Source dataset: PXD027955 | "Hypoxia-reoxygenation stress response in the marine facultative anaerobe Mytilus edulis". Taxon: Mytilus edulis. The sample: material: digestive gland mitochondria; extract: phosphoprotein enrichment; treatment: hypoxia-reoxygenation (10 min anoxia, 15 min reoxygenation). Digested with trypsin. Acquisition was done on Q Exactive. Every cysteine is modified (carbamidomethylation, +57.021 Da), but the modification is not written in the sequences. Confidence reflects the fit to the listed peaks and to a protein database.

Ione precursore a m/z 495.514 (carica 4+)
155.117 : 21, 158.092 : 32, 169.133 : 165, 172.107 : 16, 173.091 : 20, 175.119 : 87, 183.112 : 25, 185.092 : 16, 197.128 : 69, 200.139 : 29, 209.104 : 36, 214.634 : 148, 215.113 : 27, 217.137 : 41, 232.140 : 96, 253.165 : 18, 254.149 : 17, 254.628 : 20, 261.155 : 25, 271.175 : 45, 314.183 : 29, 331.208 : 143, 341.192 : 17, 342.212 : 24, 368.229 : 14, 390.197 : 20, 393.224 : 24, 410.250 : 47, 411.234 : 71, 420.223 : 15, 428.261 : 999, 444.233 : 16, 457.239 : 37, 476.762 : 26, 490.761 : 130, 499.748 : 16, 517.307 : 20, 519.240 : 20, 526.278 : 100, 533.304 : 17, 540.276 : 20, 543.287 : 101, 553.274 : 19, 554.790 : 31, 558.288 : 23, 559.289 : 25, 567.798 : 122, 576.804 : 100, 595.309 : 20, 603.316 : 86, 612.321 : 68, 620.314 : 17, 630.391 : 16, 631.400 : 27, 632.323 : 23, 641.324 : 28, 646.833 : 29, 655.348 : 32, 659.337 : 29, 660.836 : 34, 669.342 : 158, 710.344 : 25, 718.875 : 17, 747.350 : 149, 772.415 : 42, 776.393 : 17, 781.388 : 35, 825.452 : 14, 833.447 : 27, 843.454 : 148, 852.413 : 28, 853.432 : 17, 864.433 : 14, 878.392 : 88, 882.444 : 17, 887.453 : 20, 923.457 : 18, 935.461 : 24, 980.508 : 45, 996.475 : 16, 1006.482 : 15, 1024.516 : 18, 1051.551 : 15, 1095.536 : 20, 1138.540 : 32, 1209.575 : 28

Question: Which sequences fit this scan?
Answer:
* KAAADTTLAHATANVDPVGR [0.99]

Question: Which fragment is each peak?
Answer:
158.092	y1-NH3
169.133	internal PV-CO
173.091	internal AT
175.119	y1
183.112	b2-NH3
197.128	internal PV
200.139	b2
209.104	internal AH
214.634	y4++
215.113	y2-NH3
232.140	y2
253.165	b3-H2O
254.149	b3-NH3
271.175	b3
314.183	y3-NH3
331.208	y3
342.212	b4
393.224	internal LAHA
410.250	y4-H2O
411.234	y4-NH3
428.261	y4
457.239	b5
490.761	b10++
526.278	b11++
540.276	b6-H2O
543.287	y5
558.288	b6
567.798	b12-H2O++
576.804	b12++
595.309	y12-H2O++
603.316	b13-H2O++
612.321	b13++
641.324	b7-H2O
659.337	b7
669.342	b14++
718.875	b15++
772.415	b8
776.393	b16++
825.452	b9-H2O
843.454	b9
980.508	b10
1051.551	b11

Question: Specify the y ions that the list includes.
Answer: y1, y2, y3, y4 and y5.

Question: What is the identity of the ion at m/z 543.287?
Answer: The ion observed at m/z 543.287 is y5. It represents the last 5 residues (DPVGR), charge 1+.